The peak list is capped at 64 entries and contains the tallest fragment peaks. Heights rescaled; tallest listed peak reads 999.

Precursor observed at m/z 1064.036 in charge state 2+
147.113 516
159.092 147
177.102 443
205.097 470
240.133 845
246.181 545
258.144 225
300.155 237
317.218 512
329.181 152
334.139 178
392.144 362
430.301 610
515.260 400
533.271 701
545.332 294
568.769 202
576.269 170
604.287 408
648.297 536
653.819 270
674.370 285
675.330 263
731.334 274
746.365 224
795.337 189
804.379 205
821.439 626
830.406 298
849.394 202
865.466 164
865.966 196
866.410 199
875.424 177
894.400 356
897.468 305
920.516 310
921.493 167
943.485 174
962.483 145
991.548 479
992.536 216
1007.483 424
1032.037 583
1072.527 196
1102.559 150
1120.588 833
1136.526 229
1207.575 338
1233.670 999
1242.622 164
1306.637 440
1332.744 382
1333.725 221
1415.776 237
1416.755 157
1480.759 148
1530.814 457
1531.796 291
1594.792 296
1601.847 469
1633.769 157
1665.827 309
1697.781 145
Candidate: GFEKADM(+15.99)VIEAVFEDLAVK, confident, 99%
Modified residues: oxidation on M7; Molecular formula: C96H151N21O31S; Share of listed intensity explained: 85%; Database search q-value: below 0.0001; Protein match: Trifunctional enzyme subunit alpha, mitochondrial (Hadha, Q64428); Position in protein: 437-455; Observed mass: 2126.057 Da; Stretches of unproven order: G1-F2
Interpreted peaks:
ion	m/z
y1	147.113
y2	246.181
y3	317.218
y4	430.301
y5	545.332
y6	674.370
y7	821.439
y8	920.516
y9	991.548
y10	1120.588
y11	1233.670
y12	1332.744
y14	1594.792
y15	1665.827
y16++	897.468
b2	205.097
b3	334.139
b5	533.271
b6	648.297
b7	795.337
b8	894.400
b9	1007.483
b10	1136.526
b10++	568.769
b11	1207.575
b11++	604.287
b12	1306.637
b12++	653.819
b15	1697.781
b15++	849.394
y13-CH4SO	1415.776
y15-CH4SO	1601.847
y16-CH4SO++	865.466
b5-H2O	515.260
b7-CH4SO	731.334
b8-CH4SO	830.406
b9-CH4SO	943.485
b10-CH4SO	1072.527
b15-CH4SO	1633.769
a2	177.102
a8	866.410
precursor-CH4SO++	1032.037
EK-H2O internal	240.133
EK internal	258.144
EAV internal	300.155
EKA internal	329.181
FED internal	392.144
y16-CH4SO++ iso1	865.966

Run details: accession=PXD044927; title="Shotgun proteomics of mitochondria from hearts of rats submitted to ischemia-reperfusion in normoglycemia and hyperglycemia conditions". Sample origin: Rattus norvegicus. Recorded for this sample: material: cardiac mitochondria; treatment: ex vivo ischemia-reperfusion; medium: hyperglycemic Krebs-Henseleit buffer. The proteins had been digested by trypsin. The peptides were measured on Q Exactive HF.